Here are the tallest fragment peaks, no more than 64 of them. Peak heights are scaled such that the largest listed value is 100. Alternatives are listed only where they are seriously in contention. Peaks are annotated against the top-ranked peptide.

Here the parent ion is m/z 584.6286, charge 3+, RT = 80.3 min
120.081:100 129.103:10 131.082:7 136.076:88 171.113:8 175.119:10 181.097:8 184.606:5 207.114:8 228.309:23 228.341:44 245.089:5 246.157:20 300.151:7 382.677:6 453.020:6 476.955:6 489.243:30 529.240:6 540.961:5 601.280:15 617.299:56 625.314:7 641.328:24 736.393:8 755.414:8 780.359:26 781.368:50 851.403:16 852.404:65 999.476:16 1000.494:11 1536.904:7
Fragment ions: 120.081 -> immonium F, 136.076 -> immonium Y, 617.299 -> y5, 489.243 -> y4, 780.359 -> y6, 641.328 -> b8, 246.157 -> y2, 851.403 -> y7, 175.119 -> y1, 736.393 -> b9-H2O, 171.113 -> b2, 300.151 -> y5-H2O 2+
Match: LGAGGVGELFAYQNEAR
Assignment confidence: 99%
Chemical formula: C77H118N22O25 | Intensity explained: 55% | Bonds covered: 8 of 16 | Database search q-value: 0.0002 | Protein: PilC2 (pilC2, B6SE68) | Position in protein: 1203-1219 | Taxon: Kingella kingae | Neutral mass: 1750.864 Da | Order taken from the database: L1-G2, A3-E8, L9-F10, N14-E15

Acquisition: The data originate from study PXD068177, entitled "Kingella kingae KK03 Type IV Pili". Origin (species): Kingella kingae PYKK081. Experimental condition: strain: KK03; genotype: wild type; material: purified type IV pili; medium: chocolate agar. Digestion enzyme: trypsin. The peptides were measured on Orbitrap Exploris 480.